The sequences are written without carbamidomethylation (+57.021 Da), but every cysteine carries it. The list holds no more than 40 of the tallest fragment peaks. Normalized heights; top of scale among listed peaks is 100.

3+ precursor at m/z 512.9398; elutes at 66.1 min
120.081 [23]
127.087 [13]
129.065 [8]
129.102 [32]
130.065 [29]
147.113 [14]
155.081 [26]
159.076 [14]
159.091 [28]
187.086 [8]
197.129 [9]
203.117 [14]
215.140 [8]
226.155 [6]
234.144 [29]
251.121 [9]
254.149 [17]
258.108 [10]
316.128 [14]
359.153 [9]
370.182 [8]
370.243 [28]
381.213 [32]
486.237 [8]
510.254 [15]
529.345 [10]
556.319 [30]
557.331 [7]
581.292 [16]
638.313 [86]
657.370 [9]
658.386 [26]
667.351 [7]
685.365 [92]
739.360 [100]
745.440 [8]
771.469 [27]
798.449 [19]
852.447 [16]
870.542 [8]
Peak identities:
147.113: y1 +K
234.144: y2 +S
381.213: y3 +F
510.254: y4 +E
581.292: y5 +A
638.313: y6 +G
739.360: y7 +T
370.182: y7++
852.447: y8 +I
370.243: b4
556.319: b5 +W
685.365: b6 +E
798.449: b7 +I
129.102: y1-H2O
254.149: b3-NH3
127.087: b3-H2O++
667.351: b6-H2O
657.370: a6
129.065: internal-GA
159.076: internal-TG
197.129: internal-IT-H2O
215.140: internal-IT
258.108: internal-GAE
316.128: internal-WE
359.153: internal-TGAE
486.237: internal-AVWE
120.081: Imm-F
159.091: Imm-W
Interpretation: KAAVWEITGAEFSK
Confidence in the match: 99%
PTMs: none | Chemical formula: C71H109N17O21 | Bond coverage: 10 of 13 | From protein: DNA ligase 3 (LIG3, P49916) | Measured neutral mass: 1535.798 Da | Order not shown by the fragments: K1-V4

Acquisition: The sample was obtained from Homo sapiens. The peptides come from proteins digested with trypsin. Fragmentation | HCD.